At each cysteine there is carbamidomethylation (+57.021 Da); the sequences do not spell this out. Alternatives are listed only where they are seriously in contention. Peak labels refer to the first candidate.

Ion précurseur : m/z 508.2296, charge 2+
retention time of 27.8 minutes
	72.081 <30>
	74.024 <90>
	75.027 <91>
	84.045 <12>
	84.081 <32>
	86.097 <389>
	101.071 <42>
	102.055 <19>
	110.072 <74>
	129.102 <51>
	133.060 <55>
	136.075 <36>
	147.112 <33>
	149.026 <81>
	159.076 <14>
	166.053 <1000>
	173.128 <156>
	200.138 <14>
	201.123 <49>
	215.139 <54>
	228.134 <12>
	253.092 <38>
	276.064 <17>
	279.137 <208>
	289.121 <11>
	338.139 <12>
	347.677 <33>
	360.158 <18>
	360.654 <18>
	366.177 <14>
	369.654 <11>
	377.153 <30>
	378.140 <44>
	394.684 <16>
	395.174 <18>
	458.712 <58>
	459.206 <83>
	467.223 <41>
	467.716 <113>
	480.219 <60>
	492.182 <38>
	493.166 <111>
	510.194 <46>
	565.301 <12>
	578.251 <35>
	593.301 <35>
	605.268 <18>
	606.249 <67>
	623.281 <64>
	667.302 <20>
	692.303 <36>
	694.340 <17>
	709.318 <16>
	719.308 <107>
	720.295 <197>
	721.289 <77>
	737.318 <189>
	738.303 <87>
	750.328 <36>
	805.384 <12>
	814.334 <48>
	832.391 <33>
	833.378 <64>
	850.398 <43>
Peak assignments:
166.053  y1
86.097  imm(L/I)
279.137  y2
720.295  b6-17
737.318  b6
493.166  b4-17
719.308  b6-18
110.072  imm(H)
606.249  b5-17
833.378  b7-17
623.281  b5
480.219  int(HDLN)
215.139  y2-64
510.194  b4
378.140  b3-17
850.398  b7
101.071  a1
492.182  b4-18
253.092  int(HD)
832.391  b7-18
377.153  b3-18
102.055  imm(E)
360.654  b6-17(2+)
395.174  b3
605.268  b5-18
360.158  b6-18(2+)
200.138  int(LN-28)
366.177  int(HDL)
228.134  int(LN)
84.045  imm(E-18)
First choice: QEHDLNIM(ox)
How sure: 0.99
Error: +0.6 ppm
Intensity explained: 66%
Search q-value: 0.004
Taxon: Nasonia vitripennis
Termini: one end was not made by the enzyme

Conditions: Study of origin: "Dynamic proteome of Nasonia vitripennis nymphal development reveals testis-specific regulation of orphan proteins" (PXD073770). Material from Nasonia vitripennis was analysed. Enzyme: trypsin. These spectra were measured on Q Exactive HF.